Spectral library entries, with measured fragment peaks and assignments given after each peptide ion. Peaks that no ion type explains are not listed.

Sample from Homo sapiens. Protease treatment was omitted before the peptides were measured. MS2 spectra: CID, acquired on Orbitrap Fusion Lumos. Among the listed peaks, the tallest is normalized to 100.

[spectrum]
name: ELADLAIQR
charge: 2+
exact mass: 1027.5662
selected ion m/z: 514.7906
M/Z	Relative intensity (%)	assignment
175.12	11	y1
303.18	59	y2
411.19	52	b4-H2O
416.26	76	y3
487.30	100	y4
524.27	38	b5-H2O
542.29	8	b5
595.31	62	b6-H2O
600.38	27	y5
708.39	33	b7-H2O
715.41	22	y6
786.45	25	y7
Reliability: secure, 99%